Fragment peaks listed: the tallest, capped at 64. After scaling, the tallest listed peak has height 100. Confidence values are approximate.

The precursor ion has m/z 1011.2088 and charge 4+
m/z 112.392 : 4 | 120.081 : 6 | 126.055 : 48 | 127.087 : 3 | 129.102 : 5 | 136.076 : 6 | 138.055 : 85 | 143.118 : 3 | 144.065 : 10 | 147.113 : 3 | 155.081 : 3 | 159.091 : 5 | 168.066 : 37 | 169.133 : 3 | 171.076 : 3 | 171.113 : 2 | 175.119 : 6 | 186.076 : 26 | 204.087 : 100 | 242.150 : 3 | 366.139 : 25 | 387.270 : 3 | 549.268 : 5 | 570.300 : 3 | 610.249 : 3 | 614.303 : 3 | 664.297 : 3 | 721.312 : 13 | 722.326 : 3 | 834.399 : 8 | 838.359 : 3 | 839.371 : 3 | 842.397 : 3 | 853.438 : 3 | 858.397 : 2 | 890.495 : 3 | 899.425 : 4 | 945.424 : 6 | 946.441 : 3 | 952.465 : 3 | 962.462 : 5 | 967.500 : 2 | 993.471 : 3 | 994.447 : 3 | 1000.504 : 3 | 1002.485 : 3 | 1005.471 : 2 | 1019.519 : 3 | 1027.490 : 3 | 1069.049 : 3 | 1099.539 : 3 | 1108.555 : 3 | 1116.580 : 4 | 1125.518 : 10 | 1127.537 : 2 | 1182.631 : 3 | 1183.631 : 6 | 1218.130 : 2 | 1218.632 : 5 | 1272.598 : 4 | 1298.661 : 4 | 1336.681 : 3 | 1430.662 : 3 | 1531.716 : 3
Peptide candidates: {"LDAPTNLQFVNETDSTVLVR plus an N-glycan near 1810 Da; its composition is open": "90%"}
Identified fragments:
m/z 112.392 : 4 ? | 120.081 : 6 imm F | 126.055 : 48 ? | 127.087 : 3 ? | 129.102 : 5 ? | 136.076 : 6 ? | 138.055 : 85 ox HexNAc fragment | 143.118 : 3 ? | 144.065 : 10 ox HexNAc fragment | 147.113 : 3 ? | 155.081 : 3 ? | 159.091 : 5 ? | 168.066 : 37 ox HexNAc-2H2O | 169.133 : 3 ? | 171.076 : 3 ? | 171.113 : 2 ? | 175.119 : 6 y1 | 186.076 : 26 ox HexNAc-H2O | 204.087 : 100 ox HexNAc | 242.150 : 3 LQ internal | 366.139 : 25 ox HexHexNAc | 387.270 : 3 y3 | 549.268 : 5 ? | 570.300 : 3 ? | 610.249 : 3 ? | 614.303 : 3 ? | 664.297 : 3 ? | 721.312 : 13 ? | 722.326 : 3 ? | 834.399 : 8 ? | 838.359 : 3 ? | 839.371 : 3 ? | 842.397 : 3 ? | 853.438 : 3 b8 | 858.397 : 2 ? | 890.495 : 3 y8 | 899.425 : 4 ? | 945.424 : 6 ? | 946.441 : 3 ? | 952.465 : 3 ? | 962.462 : 5 ? | 967.500 : 2 ? | 993.471 : 3 ? | 994.447 : 3 ? | 1000.504 : 3 b9 | 1002.485 : 3 ? | 1005.471 : 2 ? | 1019.519 : 3 y9 | 1027.490 : 3 ? | 1069.049 : 3 ? | 1099.539 : 3 ? | 1108.555 : 3 ? | 1116.580 : 4 Y0++ | 1125.518 : 10 ? | 1127.537 : 2 ? | 1182.631 : 3 ? | 1183.631 : 6 ? | 1218.130 : 2 Y1++ | 1218.632 : 5 Y1++ 13C | 1272.598 : 4 ? | 1298.661 : 4 ? | 1336.681 : 3 ? | 1430.662 : 3 ? | 1531.716 : 3 ?

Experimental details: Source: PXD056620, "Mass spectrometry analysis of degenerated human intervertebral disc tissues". Sample: Homo sapiens. Degenerated human intervertebral disc tissues from patients undergoing surgery for low back pain were graded histologically as mild or severe degeneration. Label-free proteomics compared protein abundance between the two groups, with matched plasma also analysed. Recorded for this sample: material: intervertebral disc; clinical group: degenerative disc disease. Protease for the digest: trypsin. How were the spectra acquired? On Q Exactive HF, using HCD.